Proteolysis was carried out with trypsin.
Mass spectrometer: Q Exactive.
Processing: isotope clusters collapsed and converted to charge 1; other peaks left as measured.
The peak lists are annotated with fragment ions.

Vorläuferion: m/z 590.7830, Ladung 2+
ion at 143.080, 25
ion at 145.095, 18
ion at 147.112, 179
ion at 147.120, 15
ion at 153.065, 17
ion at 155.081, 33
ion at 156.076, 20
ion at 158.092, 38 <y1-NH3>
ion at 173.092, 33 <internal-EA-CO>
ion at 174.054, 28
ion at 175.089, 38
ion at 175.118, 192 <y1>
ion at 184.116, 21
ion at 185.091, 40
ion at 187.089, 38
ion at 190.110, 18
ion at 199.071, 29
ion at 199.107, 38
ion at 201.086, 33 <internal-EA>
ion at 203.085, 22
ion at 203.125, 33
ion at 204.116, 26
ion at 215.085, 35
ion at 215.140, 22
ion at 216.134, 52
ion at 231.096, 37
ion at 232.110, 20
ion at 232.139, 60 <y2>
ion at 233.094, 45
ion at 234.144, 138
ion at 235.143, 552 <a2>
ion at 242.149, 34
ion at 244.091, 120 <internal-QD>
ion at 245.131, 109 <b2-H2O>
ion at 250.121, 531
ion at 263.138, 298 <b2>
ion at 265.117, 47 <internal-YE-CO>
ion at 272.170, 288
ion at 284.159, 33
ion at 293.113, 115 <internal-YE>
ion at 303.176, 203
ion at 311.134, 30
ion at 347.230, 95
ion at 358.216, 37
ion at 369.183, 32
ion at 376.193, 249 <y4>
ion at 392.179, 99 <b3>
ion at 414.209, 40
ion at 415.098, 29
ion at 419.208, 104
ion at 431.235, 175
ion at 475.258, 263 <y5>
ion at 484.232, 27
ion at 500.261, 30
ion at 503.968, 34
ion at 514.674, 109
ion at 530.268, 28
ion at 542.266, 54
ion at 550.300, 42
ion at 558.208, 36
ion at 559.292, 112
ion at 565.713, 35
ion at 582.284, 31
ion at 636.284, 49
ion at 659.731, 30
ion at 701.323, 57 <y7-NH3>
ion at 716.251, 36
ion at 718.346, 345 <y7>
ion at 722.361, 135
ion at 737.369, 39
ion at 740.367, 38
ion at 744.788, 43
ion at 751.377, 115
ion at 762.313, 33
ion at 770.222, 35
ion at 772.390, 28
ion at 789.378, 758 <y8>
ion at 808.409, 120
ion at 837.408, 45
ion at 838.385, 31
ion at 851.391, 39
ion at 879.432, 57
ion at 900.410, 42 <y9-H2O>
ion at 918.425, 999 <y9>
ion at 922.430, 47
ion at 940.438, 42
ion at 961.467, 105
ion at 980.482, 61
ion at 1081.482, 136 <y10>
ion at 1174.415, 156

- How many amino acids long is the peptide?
  Length: 11 residues.

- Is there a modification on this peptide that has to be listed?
  None.

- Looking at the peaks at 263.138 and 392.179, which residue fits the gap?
  A gap of 129.041 fits glutamate (E), residue mass 129.043.

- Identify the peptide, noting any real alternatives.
  VYEAQDVGSGR (secure, 99%)

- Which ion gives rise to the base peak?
  Peak at m/z 918.425, assigned y9: the last 9 residues (EAQDVGSGR), charge 1+.

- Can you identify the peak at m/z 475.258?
  m/z 475.258 is assigned as y5, that is, the last 5 residues (VGSGR), charge 1+.

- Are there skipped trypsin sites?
  No, none.